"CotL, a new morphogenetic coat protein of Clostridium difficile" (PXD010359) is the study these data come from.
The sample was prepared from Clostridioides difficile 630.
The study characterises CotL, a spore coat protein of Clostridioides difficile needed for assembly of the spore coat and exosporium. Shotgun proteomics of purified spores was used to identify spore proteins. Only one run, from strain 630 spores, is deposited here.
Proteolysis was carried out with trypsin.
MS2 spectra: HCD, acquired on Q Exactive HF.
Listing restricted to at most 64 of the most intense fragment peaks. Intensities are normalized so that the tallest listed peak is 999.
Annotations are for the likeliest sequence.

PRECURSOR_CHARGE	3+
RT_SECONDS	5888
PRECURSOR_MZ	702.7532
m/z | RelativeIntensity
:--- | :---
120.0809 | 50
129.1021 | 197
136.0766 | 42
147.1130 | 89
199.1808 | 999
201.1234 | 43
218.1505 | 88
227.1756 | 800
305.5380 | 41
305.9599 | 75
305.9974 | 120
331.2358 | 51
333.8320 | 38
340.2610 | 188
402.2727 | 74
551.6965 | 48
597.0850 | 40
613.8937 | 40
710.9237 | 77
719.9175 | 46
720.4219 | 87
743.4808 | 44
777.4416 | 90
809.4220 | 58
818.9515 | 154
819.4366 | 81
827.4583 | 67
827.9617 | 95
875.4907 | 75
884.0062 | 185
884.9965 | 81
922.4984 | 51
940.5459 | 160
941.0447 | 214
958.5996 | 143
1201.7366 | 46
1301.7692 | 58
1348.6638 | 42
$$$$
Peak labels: 147.1130 -> y1 +K, 218.1505 -> y2 +A, 331.2358 -> y3 +L, 402.2727 -> y4 +A, 958.5996 -> y9, 1301.7692 -> y12 +TEI, 719.9175 -> y13 2+ +H, 827.4583 -> y15 2+ +TN, 884.0062 -> y16 2+ +L, 940.5459 -> y17 2+ +I, 227.1756 -> b2 +LL, 340.2610 -> b3 +I, 129.1021 -> y1-H2O, 201.1234 -> y2-NH3, 818.9515 -> y15-NH3 2+, 875.4907 -> y16-NH3 2+, 199.1808 -> a2, 827.9617 -> y15 2+ iso1, 941.0447 -> y17 2+ iso1
Hits:
1. LLILTNHTEISKDLLALAK (99%)
PTMs: none; Theoretical neutral mass: 2105.2460 Da; Mass error: -3.9 ppm; Intensity explained: 76%; Source protein: inorganic diphosphatase (ppaC, Q18D73); Location: 195-213; Neutral mass: 2105.238 Da; Residues the ladder does not order: T5-N6, T8-I10, S11-L15